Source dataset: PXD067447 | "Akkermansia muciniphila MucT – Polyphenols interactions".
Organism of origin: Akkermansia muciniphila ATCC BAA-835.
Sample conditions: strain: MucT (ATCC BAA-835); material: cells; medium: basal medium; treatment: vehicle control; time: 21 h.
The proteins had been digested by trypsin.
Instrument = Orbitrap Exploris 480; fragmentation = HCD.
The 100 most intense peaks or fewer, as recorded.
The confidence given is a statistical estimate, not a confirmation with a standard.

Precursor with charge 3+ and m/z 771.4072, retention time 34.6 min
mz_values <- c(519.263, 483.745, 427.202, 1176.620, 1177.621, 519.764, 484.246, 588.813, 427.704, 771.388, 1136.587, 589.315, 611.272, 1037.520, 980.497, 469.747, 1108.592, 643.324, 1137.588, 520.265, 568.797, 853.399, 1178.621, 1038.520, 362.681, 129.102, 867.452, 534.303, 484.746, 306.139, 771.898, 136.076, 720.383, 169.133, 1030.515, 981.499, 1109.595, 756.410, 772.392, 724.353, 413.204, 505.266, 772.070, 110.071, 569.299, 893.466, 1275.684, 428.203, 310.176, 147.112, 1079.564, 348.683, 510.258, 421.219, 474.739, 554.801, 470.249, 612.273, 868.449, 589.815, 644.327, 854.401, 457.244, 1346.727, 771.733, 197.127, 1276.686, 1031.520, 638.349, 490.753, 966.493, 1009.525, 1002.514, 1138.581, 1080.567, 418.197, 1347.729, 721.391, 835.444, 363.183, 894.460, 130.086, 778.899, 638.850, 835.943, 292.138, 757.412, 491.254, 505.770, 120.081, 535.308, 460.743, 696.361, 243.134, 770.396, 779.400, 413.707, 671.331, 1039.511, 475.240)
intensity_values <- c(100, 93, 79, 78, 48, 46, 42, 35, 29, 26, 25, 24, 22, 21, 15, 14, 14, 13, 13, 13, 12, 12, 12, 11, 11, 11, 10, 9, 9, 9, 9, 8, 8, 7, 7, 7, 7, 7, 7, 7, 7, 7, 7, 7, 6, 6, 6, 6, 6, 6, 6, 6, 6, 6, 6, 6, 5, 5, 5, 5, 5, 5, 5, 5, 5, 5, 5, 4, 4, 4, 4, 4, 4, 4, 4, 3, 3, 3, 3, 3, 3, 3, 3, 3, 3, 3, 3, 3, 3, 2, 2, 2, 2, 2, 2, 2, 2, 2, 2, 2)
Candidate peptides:
  ERMGHIELAVPVSHIWFYK	98%
Modifications: none; Chemical formula: C109H162N28O26S; Organism: Akkermansia muciniphila; Order taken from the database: E1-H5
Annotated peaks: 147.112 y1, 310.176 y2, 457.244 y3, 643.324 y4, 756.410 y5, 893.466 y6, 980.497 y7, 490.753 y7++, 1079.564 y8, 1176.620 y9, 588.813 y9++, 1275.684 y10, 638.349 y10++, 1346.727 y11, 611.272 b5, 306.139 b5++, 724.353 b6, 362.681 b6++, 853.399 b7, 427.202 b7++, 483.745 b8++, 1037.520 b9, 519.263 b9++, 1136.587 b10, 568.797 b10++, 778.899 b14++, 835.444 b15++, 129.102 y1-H2O, 130.086 y1-NH3, 418.197 b7-H2O++, 474.739 b8-H2O++, 510.258 b9-H2O++, 696.361 a6, 1009.525 a9, 1108.592 a10, 169.133 VP-CO internal, 197.127 VP internal, 243.134 IE internal, 421.219 PVSH internal, 534.303 PVSHI internal, 720.383 PVSHIW internal, 110.071 immonium H, 120.081 immonium F, 136.076 immonium Y, 363.183 b6++ M+1, 427.704 b7++ M+1, 428.203 b7++ M+2, 475.240 b8-H2O++ M+1, 484.246 b8++ M+1, 484.746 b8++ M+2, 491.254 y7++ M+1, 519.764 b9++ M+1, 520.265 b9++ M+2, 535.308 PVSHI internal M+1, 569.299 b10++ M+1, 589.315 y9++ M+1, 589.815 y9++ M+2, 612.273 b5 M+1, 638.850 y10++ M+1, 644.327 y4 M+1, 721.391 PVSHIW internal M+1, 757.412 y5 M+1, 779.400 b14++ M+1, 835.943 b15++ M+1, 854.401 b7 M+1, 981.499 y7 M+1, 1038.520 b9 M+1, 1080.567 y8 M+1, 1109.595 a10 M+1, 1137.588 b10 M+1, 1177.621 y9 M+1, 1178.621 y9 M+2, 1276.686 y10 M+1, 1347.729 y11 M+1